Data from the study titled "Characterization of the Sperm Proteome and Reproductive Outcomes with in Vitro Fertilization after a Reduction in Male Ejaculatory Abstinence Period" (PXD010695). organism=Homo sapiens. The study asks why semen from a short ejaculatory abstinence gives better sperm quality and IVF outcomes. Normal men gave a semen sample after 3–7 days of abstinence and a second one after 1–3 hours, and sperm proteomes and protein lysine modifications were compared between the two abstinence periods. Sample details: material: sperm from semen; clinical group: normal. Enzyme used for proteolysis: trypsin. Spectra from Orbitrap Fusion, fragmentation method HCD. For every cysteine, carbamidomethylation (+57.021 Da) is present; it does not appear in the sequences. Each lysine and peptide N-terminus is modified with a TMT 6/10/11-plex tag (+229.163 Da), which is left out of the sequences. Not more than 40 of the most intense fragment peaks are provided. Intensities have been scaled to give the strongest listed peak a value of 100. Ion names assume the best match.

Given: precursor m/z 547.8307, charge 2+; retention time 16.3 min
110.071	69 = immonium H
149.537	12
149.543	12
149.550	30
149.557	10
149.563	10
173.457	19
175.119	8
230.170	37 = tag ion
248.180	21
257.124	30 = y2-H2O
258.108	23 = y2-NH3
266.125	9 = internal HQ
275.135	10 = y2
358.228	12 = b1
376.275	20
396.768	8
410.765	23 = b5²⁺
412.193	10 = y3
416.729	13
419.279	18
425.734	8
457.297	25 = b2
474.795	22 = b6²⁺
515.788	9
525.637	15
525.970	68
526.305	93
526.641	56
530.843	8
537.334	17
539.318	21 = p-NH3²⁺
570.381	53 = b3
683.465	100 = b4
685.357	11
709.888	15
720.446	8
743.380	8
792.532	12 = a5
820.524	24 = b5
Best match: QVLLHQQ, very strong, 98%
Modified residues: only the fixed ones
Chemical formula: C46[13C]4H84N13[15N]O13
Precursor mass error: +2.0 ppm
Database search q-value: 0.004
Protein match: Lactotransferrin (LTF, P02788)
Location: 630-636
Taxon: Homo sapiens
Observed mass: 1093.647 Da
Termini: one end was not made by the enzyme
Order taken from the database: none